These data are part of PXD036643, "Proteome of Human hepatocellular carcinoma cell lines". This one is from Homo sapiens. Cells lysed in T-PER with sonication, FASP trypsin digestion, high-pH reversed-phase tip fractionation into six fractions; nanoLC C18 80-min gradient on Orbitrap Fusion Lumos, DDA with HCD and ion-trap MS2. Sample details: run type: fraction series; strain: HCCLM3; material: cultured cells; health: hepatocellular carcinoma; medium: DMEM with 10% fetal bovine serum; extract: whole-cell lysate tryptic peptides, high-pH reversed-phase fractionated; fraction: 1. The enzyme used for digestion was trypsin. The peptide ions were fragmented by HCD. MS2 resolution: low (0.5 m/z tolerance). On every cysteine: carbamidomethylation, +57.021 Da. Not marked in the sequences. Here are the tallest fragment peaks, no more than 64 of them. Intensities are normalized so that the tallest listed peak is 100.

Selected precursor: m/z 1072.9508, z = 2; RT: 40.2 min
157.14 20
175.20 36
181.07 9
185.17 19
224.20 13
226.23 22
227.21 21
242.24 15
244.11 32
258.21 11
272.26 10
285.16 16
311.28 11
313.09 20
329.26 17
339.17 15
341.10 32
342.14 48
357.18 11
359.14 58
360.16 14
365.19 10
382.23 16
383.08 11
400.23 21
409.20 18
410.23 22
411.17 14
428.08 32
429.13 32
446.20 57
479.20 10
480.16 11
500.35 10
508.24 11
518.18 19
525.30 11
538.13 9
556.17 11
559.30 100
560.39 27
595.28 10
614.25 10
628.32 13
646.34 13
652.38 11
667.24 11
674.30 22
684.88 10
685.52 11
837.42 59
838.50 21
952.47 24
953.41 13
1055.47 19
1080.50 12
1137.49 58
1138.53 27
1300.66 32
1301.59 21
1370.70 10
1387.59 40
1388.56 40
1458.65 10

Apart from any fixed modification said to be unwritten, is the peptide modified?
No, there is none to report.

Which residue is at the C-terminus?
Arginine (R)

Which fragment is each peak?
175.20 is y1, 559.30 is y5, 674.30 is y6, 837.42 is y7, 952.47 is y8, 1080.50 is y9, 1137.49 is y10, 1300.66 is y11, 1387.59 is y12, 1458.65 is y13, 244.11 is b2, 157.14 is y1-H2O, 226.23 is b2-H2O, 341.10 is b3-H2O, 342.14 is b3-NH3, 428.08 is b4-H2O, 429.13 is b4-NH3, 525.30 is b5-H2O, 359.14 is b3 or y3, 446.20 is y4 or b4, 560.39 is y5 M+1, 838.50 is y7 M+1, 953.41 is y8 M+1, 1138.53 is y10 M+1, 1301.59 is y11 M+1, 1388.56 is y12 M+1

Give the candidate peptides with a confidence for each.
QDDSPSGASYGQDYDLSPSR
How sure: 99%

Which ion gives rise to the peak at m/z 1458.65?
Identity of m/z 1458.65: y13 - the last 13 residues (ASYGQDYDLSPSR), charge 1+.

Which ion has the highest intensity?
The ion y5 accounts for m/z 559.30: the last 5 residues (LSPSR), charge 1+.

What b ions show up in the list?
b2.

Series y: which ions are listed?
y1, y5, y6, y7, y8, y9, y10, y11, y12 and y13.